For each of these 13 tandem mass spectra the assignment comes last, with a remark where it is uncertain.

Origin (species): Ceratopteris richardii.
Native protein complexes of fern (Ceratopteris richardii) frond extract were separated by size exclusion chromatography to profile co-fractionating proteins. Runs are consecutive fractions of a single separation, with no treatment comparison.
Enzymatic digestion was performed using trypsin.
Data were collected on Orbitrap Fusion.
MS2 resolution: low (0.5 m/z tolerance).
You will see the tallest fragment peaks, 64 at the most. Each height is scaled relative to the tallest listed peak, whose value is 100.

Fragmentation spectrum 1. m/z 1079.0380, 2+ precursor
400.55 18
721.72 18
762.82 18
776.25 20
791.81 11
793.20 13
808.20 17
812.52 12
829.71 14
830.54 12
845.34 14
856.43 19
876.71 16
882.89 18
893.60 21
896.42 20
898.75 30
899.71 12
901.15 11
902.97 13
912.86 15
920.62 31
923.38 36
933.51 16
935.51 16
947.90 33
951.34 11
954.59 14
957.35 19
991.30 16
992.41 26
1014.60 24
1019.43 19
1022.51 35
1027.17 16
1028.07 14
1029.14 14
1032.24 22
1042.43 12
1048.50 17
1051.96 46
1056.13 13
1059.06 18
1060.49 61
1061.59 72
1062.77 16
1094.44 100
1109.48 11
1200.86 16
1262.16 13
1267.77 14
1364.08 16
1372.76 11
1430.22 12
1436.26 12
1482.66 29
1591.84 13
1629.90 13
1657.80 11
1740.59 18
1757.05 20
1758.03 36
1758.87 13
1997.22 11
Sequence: TIAQIFSEQDFDTLFPQR at M+1 (0.35) or other (0.65)
Matched peaks: y12 (1482.66), b14-H2O (1591.84), y13 (1629.90), b15 (1757.05)

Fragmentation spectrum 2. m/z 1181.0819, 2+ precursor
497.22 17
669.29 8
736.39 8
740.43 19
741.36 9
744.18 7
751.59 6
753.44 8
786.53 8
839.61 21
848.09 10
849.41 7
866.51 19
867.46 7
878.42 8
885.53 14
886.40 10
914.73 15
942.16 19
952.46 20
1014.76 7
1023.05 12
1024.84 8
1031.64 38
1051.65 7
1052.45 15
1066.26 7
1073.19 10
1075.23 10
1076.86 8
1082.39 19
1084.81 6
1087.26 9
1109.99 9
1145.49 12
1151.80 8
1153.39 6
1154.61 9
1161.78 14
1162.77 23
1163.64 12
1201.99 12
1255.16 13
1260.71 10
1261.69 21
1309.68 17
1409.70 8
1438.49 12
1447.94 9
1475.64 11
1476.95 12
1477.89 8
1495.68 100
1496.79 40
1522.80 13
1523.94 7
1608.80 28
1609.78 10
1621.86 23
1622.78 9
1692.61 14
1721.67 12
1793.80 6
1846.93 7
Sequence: DPSPENLIGEEEVLVATAPFPH (0.99)
Calculated mass: 2360.1536 Da
Precursor error: -1.8 ppm
Termini: one end was not made by the enzyme
Matched peaks: y4 (497.22), y6 (669.29), b7-NH3 (736.39), y7 (740.43), y7 isotope (741.36), b7 (753.44), y8 (839.61), b8-NH3 (849.41), b8 (866.51), b8 isotope (867.46), y9 (952.46), y19++ (1031.64), y10 (1051.65), b10 (1052.45), y20-H2O++ (1066.26), y20++ (1075.23), a11 (1153.39), y12 (1309.68), b13 (1409.70), y13 (1438.49), y14 (1495.68), y14 isotope (1496.79), b14 (1522.80), b14 isotope (1523.94), y15 (1608.80), y15 isotope (1609.78), b15 (1621.86), b15 isotope (1622.78), b16 (1692.61), y16 (1721.67), b17 (1793.80), b18-H2O (1846.93)

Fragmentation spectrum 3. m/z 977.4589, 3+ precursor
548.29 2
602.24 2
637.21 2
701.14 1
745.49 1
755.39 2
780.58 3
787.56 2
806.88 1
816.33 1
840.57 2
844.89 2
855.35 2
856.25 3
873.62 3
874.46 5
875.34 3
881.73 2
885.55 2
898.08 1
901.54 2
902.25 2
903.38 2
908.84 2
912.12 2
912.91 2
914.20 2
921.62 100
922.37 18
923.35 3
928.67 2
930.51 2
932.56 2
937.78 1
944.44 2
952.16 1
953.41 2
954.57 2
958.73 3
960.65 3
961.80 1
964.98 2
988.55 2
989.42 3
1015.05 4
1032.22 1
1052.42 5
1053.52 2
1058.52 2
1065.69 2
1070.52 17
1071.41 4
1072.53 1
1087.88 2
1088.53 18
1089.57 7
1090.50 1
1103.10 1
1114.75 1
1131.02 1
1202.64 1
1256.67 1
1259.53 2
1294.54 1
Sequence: ALDIGEDTSSVPGQ[Deamidated]GQTADVNPNDSTVNK (0.45) or ALDIGEDTSSVPGQGQ[Deamidated]TADVNPNDSTVNK (0.40) or ALDIGEDTSSVPGQGQTADVNPNDSTVNK at M+1 (0.10)
Matched peaks (best match): y15++ (780.58), y16++ (844.89), y17++ (873.62), y8 (874.46), y8 isotope (875.34), y18++ (921.62), y9 (988.55), b10 (989.42), y20++ (1015.05), y21++ (1058.52), b11-H2O or y10-NH3 (1070.52), b11 (1088.53), b11 isotope (1089.57)

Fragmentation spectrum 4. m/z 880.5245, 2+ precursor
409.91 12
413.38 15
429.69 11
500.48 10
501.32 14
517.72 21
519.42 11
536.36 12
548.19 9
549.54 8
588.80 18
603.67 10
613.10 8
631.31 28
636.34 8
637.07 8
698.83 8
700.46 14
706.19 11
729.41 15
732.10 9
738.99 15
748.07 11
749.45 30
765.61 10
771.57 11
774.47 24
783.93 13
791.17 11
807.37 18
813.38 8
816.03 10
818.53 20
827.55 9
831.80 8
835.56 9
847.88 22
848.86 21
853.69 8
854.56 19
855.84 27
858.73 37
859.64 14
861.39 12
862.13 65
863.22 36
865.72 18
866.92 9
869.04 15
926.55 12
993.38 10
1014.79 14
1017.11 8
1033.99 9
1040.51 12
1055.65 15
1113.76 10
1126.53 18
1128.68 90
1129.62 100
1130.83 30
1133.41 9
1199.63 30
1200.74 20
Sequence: no confident match

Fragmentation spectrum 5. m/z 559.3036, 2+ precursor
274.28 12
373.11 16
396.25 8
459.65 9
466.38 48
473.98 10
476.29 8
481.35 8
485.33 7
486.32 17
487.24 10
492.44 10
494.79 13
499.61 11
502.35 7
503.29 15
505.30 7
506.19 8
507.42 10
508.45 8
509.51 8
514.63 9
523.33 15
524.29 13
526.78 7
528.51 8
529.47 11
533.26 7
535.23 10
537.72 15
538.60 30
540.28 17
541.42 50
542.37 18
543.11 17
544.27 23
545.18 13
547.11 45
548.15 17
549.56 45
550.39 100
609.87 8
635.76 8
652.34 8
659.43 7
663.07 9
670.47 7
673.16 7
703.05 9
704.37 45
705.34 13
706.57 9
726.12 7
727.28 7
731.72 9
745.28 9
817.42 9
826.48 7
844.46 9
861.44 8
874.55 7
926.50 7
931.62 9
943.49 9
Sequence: ADGGLW[Dioxidation]LVVR (0.90)
Calculated mass: 1116.5928 Da
Precursor error: -0.1 ppm
Matched peaks: y2 (274.28), y3 (373.11), b5-H2O (396.25), y8++ (466.38), y4 (486.32), parent-H2O++ (550.39), y5 (704.37), y5 isotope (705.34), b7-H2O (727.28), b7 (745.28), y6 (817.42), b8-H2O (826.48), b8 (844.46), y7 (874.55), y8 (931.62), b9 (943.49)

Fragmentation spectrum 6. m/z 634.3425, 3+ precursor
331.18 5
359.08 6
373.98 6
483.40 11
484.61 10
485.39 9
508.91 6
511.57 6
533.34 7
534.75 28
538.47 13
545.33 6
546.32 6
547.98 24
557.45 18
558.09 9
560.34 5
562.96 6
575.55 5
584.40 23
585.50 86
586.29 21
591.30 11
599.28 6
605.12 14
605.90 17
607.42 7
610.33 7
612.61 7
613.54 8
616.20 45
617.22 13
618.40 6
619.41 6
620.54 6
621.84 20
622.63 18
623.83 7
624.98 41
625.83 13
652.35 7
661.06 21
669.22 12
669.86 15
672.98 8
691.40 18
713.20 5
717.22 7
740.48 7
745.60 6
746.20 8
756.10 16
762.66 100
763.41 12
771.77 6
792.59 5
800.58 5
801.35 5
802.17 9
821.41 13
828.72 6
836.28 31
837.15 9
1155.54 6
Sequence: AGTFWQDQTTLIHILR at M+1 (0.90)
Calculated mass: 1899.0003 Da
Matched peaks: b4-H2O (359.08), y4 (538.47), b5-H2O (545.33), y9++ (547.98), y14-H2O+++ (585.50), b11-H2O++ (616.20), b11++ (624.98), y11++ (669.86), b12-H2O++ (672.98), b6 (691.40), y12++ (762.66), y13++ (836.28)

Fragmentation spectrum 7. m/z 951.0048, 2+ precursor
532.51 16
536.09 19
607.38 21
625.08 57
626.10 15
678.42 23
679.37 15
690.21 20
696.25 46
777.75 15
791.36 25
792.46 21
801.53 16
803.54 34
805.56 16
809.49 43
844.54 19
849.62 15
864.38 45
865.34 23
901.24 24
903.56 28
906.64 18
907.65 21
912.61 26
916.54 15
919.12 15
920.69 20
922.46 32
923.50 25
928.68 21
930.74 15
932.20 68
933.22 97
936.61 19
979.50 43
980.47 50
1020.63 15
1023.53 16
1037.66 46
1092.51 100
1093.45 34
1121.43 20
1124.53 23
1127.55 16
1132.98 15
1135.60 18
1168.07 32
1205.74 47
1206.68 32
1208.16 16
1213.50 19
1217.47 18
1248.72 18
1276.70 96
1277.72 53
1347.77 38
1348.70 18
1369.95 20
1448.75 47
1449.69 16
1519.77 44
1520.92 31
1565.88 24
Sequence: PNAVATAAILDSSASTINGK (0.99)
Calculated mass: 1899.9902 Da
Precursor error: +2.6 ppm
Termini: one end was not made by the enzyme
Matched peaks: y5 (532.51), b7-H2O (607.38), b7 (625.08), b7 isotope (626.10), b8-H2O (678.42), y7 (690.21), b8 (696.25), b9-H2O (791.36), b9 (809.49), y9 (864.38), y9 isotope (865.34), b10 (922.46), y10 (979.50), b11-NH3 (1020.63), b11 (1037.66), y11 (1092.51), y11 isotope (1093.45), b12 (1124.53), y12 (1205.74), y12 isotope (1206.68), y13 (1276.70), y13 isotope (1277.72), y14 (1347.77), y14 isotope (1348.70), y15 (1448.75), y15 isotope (1449.69), y16 (1519.77), y16 isotope (1520.92), b17-H2O (1565.88)

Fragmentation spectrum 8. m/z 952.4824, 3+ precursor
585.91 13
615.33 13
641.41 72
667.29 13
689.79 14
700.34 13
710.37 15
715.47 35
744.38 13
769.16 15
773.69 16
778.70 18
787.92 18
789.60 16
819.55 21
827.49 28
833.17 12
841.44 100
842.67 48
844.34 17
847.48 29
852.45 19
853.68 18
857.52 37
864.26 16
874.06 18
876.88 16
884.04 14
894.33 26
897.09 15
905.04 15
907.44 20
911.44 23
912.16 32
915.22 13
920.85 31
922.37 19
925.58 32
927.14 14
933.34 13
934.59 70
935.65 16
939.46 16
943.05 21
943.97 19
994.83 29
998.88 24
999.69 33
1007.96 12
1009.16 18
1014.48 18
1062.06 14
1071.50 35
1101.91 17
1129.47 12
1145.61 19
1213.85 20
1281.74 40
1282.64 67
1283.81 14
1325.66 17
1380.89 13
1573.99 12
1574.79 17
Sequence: GADSVEGVEATLW[Dioxidation]QVPETLPEQVLQK (0.40) or other (0.60)
Matched peaks: y5 (615.33), y11++ (641.41), b8 (715.47), y6 (744.38), b15++ (787.92), y7 (841.44), b9 (844.34), y14++ (864.26), y15++ (920.85), b19++ (1007.96), y18++ (1071.50), b12 (1129.47), y21++ (1213.85), y11 (1281.74), y12 (1380.89), b15 (1574.79)

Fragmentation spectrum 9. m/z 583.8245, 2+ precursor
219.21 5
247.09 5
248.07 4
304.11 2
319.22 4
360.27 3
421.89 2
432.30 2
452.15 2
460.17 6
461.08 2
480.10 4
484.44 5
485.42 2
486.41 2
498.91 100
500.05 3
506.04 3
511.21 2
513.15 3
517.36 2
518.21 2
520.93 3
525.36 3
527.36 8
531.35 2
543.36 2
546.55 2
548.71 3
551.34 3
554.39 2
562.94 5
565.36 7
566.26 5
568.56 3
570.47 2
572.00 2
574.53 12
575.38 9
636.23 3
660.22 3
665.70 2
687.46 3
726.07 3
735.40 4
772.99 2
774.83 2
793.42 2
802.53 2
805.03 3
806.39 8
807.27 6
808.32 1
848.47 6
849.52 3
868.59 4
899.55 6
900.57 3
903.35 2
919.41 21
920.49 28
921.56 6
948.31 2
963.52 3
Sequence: LGPPDGVVIN[Deamidated]GK (0.98)
Calculated mass: 1165.6343 Da
Precursor error: +0.1 ppm
Matched peaks: y3 (319.22), b5 (480.10), y10++ (498.91), y11++ (527.36), parent-H2O++ (574.53), b7 (636.23), y7 (687.46), b8 (735.40), b9 (848.47), b9 isotope (849.52), y9 (899.55), y9 isotope (900.57), b10 (963.52)

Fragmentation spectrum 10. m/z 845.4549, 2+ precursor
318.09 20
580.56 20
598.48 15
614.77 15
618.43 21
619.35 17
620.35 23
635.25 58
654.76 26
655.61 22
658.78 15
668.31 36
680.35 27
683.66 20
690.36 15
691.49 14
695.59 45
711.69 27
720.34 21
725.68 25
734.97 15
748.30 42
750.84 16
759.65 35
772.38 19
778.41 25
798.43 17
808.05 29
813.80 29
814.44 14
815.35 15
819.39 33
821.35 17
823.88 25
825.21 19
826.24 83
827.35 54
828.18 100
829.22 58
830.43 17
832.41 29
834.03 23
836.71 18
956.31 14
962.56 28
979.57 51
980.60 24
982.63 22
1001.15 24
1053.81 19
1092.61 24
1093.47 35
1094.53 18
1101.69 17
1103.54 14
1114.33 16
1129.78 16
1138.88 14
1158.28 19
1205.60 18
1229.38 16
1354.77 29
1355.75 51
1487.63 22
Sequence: AVATAAILDSSASTINGK (0.90)
Calculated mass: 1688.8945 Da
Precursor error: +0.5 ppm
Termini: one end was not made by the enzyme
Matched peaks: y3 (318.09), b7 (598.48), y7 (690.36), b8 (711.69), parent-H2O++ (836.71), y10-NH3 (962.56), y10 (979.57), y10 isotope (980.60), b11-H2O (982.63), y11 (1092.61), y12 (1205.60), b15-H2O (1354.77)

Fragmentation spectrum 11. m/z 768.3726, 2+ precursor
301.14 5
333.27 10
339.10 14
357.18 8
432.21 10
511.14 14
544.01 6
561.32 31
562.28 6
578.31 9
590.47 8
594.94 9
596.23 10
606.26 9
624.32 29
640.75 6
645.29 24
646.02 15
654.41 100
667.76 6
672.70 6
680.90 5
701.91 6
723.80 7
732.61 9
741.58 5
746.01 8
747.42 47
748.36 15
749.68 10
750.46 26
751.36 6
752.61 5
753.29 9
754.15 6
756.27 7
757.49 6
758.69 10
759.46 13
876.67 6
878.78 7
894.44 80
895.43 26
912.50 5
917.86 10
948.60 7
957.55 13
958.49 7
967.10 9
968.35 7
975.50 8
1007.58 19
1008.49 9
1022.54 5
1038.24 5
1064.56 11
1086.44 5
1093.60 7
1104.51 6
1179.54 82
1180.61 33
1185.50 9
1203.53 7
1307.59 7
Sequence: EVQN[Deamidated]GIFWEVEGK (0.99)
Calculated mass: 1534.7304 Da
Precursor error: +0.2 ppm
Matched peaks: y3 (333.27), b3-H2O (339.10), b3 (357.18), y4 (432.21), b5-H2O (511.14), y5 (561.32), y5 isotope (562.28), y10++ (590.47), b6-H2O (624.32), y11-H2O++ (645.29), y11++ (654.41), y6 (747.42), y6 isotope (748.36), parent-H2O++ (759.46), y7 (894.44), y7 isotope (895.43), b8-H2O (957.55), b8 (975.50), y8 (1007.58), y8 isotope (1008.49), y9 (1064.56), b9-H2O (1086.44), b9 (1104.51), y10 (1179.54), y10 isotope (1180.61), b10-H2O (1185.50), b10 (1203.53), y11 (1307.59)

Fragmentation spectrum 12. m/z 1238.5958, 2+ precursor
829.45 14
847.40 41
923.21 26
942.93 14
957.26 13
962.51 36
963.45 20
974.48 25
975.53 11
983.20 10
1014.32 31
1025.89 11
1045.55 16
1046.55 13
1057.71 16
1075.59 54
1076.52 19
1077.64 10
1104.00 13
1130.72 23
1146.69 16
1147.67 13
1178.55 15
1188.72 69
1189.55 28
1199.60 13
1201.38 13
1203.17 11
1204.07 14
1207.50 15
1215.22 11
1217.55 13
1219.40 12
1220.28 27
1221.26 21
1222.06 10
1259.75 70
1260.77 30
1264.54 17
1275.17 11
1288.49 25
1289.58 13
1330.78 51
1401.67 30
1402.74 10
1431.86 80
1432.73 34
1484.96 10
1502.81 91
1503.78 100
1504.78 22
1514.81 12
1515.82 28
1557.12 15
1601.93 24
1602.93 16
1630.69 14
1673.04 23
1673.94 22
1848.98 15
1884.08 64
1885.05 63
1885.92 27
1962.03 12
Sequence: SEGGFDPNAVATAAILDSSASTIN[Ammonia-loss]GK (0.65) or other (0.35)
Matched peaks: y9-H2O (829.45), y9 (847.40), y10 (962.51), y10 isotope (963.45), b10 (974.48), b10 isotope (975.53), b11 (1045.55), b11 isotope (1046.55), y11 (1075.59), y11 isotope (1076.52), y24++ (1130.72), b12 (1146.69), b12 isotope (1147.67), y12 (1188.72), y12 isotope (1189.55), b13-H2O (1199.60), b13 (1217.55), y13 (1259.75), y13 isotope (1260.77), y14 (1330.78), b15 (1401.67), b15 isotope (1402.74), y15 (1431.86), y15 isotope (1432.73), y16 (1502.81), y16 isotope (1503.78), b16 (1514.81), y17 (1601.93), y17 isotope (1602.93), y18 (1673.04), y18 isotope (1673.94), y20 (1884.08), y20 isotope (1885.05), b21 (1962.03)

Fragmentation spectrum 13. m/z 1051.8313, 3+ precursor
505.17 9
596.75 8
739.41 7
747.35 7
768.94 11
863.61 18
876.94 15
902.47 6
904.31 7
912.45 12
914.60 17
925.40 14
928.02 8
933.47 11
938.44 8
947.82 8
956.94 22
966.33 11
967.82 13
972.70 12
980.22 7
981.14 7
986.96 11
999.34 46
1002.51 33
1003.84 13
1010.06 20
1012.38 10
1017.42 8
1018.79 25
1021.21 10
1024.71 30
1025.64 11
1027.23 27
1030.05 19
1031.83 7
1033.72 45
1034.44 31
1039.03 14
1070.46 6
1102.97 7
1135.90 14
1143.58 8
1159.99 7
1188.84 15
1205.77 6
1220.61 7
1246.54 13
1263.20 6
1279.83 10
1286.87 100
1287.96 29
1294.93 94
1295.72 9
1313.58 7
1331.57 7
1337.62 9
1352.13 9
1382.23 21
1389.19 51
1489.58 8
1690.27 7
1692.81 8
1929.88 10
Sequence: not identified